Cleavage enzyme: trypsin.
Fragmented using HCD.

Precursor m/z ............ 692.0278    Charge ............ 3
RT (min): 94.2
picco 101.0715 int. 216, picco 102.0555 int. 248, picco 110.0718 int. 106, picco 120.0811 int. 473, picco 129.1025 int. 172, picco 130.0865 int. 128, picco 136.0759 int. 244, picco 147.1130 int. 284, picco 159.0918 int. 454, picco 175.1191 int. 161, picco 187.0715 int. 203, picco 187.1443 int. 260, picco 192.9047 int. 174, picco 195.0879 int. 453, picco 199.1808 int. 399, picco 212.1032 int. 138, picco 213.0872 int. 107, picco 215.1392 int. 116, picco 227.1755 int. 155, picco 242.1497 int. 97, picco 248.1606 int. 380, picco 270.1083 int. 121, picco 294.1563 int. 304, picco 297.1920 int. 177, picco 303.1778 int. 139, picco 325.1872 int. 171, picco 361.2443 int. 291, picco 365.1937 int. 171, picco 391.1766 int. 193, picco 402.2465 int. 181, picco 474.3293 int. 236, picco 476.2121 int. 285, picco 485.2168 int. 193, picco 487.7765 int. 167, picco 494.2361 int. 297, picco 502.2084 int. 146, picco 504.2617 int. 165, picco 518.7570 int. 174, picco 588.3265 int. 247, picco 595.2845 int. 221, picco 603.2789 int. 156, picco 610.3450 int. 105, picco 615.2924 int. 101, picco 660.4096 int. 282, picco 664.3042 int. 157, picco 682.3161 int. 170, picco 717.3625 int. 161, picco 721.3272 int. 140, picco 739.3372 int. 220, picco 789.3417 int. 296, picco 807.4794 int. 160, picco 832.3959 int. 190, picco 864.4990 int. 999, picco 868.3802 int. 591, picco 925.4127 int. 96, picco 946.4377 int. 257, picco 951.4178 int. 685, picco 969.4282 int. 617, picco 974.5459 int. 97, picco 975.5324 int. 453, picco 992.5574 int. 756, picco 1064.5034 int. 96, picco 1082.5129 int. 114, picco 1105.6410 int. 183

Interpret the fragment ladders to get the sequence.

The precursor m/z of 692.0278 at charge 3+ translates to a neutral mass of 2073.062 Da.

y ladder from the C-terminus, baseline water + proton = 19.018:
y1 147.1130: +128.0952 = K
y2 248.1606: +101.0476 = T
y3 361.2443: +113.0837 = L/I
y4 474.3293: +113.0850 = L/I
y5 660.4096: +186.0803 = W
y6 807.4794: +147.0698 = F
y7 864.4990: +57.0196 = G
y8 992.5574: +128.0584 = Q
y9 1105.6410: +113.0836 = L/I
From the end of the y ladder to the whole peptide (MH+): 968.43 = a gap of unknown composition

We read the b series from the N-terminus, starting from a proton (1.007):
b2 195.0879: +194.0806 = a gap (could be G + H, in either order)
b3 294.1563: +99.0684 = V
b4 365.1937: +71.0374 = A
b5 494.2361: +129.0424 = E
b6 595.2845: +101.0484 = T
b7 682.3161: +87.0316 = S
b8 739.3372: +57.0211 = G
b9 868.3802: +129.0430 = E
b10 969.4282: +101.0480 = T
b11 1082.5129: +113.0847 = L/I

From these steps alone: [gap 194.0806]VAETSGETLQGFWLLTK. L stands for leucine or isoleucine, which have the same mass.

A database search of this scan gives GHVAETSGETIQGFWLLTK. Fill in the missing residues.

GH accounts for the 194.0806 gap (calc. 194.080).
Whole peptide: calculated 2073.053 Da, measured 2073.062.

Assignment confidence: 99%
Peak identities: {"147.1130": "y1", "248.1606": "y2", "361.2443": "y3", "474.3293": "y4", "660.4096": "y5", "807.4794": "y6", "864.4990": "y7", "992.5574": "y8", "1105.6410": "y9", "195.0879": "b2", "294.1563": "b3", "365.1937": "b4", "494.2361": "b5", "595.2845": "b6", "682.3161": "b7", "739.3372": "b8", "868.3802": "b9", "969.4282": "b10", "485.2168": "b10 2+", "1082.5129": "b11", "129.1025": "y1-H2O", "130.0865": "y1-NH3", "974.5459": "y8-H2O", "975.5324": "y8-NH3", "487.7765": "y8-H2O 2+", "664.3042": "b7-H2O", "721.3272": "b8-H2O", "951.4178": "b10-H2O", "476.2121": "b10-H2O 2+", "1064.5034": "b11-H2O", "187.0715": "int. GE", "187.1443": "int. TI-CO", "215.1392": "int. TI", "242.1497": "int. IQ", "391.1766": "int. GFW", "504.2617": "int. GFWL", "101.0715": "Imm-Q", "102.0555": "Imm-E", "110.0718": "Imm-H", "120.0811": "Imm-F", "159.0918": "Imm-W"}
Probably mixed in: IIPGGIYDADLNDEWVQR, charge 3, m/z 692.01; its peaks: y1 175.1191, b2 227.1755, y2 303.1778, y3 402.2465, y4 588.3265, y6 832.3959, y7 946.4377